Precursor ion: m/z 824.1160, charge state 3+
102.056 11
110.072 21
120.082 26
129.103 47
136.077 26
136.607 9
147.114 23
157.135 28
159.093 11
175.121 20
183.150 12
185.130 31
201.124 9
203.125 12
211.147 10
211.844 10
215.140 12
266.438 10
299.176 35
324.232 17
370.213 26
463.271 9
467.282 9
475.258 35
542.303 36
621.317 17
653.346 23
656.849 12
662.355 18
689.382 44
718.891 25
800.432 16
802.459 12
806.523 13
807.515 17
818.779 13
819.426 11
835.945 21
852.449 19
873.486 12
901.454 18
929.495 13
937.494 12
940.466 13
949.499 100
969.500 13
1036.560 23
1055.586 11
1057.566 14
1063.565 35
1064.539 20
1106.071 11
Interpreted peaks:
102.056: immonium E
129.103: y1-H2O
136.077: immonium Y
147.114: y1
157.135: a2
185.130: b2
299.176: b3
324.232: internal PIL
370.213: b4
475.258: y8 2+
689.382: y6
806.523: b8
852.449: y7
937.494: y17-NH3 2+
949.499: y8
1063.565: y9
Proposed peptide: ALNAPILLTQGDSLNPYTQAELK
Confidence: good, 90%
Not ruled out: -
PTMs: none
Calculated monoisotopic mass: 2469.3115 Da
Precursor error: +5.9 ppm
Intensity explained: 48%
Bonds covered: 9 of 22
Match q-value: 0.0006

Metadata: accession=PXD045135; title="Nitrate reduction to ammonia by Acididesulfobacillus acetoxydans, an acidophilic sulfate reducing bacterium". The material is from Acididesulfobacillus acetoxydans. Recorded for this sample: strain: DSM 29876; material: cells; medium: anoxic basal medium with glycerol and yeast extract; time: mid-exponential phase; treatment: nitrate as electron acceptor (20 mM nitrate). Proteolysis was carried out with trypsin. Spectra were acquired by HCD fragmentation; the instrument was Orbitrap Exploris 480.